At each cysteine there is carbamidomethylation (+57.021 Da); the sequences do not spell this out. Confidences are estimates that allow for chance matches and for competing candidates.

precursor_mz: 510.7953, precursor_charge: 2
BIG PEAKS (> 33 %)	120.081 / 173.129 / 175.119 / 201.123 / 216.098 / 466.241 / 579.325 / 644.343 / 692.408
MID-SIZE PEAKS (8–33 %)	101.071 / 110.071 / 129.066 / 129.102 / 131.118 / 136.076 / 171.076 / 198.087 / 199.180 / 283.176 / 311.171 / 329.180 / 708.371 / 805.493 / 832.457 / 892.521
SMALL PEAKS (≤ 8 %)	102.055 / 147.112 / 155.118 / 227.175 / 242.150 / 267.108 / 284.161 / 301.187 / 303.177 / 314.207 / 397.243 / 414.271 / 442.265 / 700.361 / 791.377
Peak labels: a2 (101.07), b2 (129.07), imm. Y (136.08), internal SL-CO (173.13), y1 (175.12), b3-H2O (198.09), internal LL-CO (199.18), internal SL (201.12), b3 (216.10), internal LL (227.18), a4 (301.19), y2 (303.18), b4-H2O (311.17), internal SLL (314.21), b4 (329.18), a5 (414.27), b5 (442.27), y3 (466.24), y4 (579.33), y5 (692.41), y6 (805.49), y7 (892.52)
ID: GASLLLYQR
Confidence: 0.99
Not ruled out: -
Calculated mass: 1019.5764 Da; Precursor error: -0.3 ppm; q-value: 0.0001; From protein: SLIT-ROBO Rho GTPase-activating protein 2 (Srgap2, Q91Z67); Position in protein: 752-760; Taxon: Mus musculus; Neutral mass: 1019.576 Da; Residues whose order the peaks leave open: G1-A2

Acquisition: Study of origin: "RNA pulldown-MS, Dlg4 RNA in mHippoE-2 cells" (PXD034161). The sample was sourced from Mus musculus. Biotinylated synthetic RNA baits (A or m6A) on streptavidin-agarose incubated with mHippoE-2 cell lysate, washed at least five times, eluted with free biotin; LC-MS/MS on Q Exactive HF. Conditions of this sample: strain: mHippoE-2; material: hippocampal cell line lysate; extract: RNA pulldown, streptavidin-agarose, biotin elution. Enzymatic digestion was performed using trypsin. Instrument used: Q Exactive HF.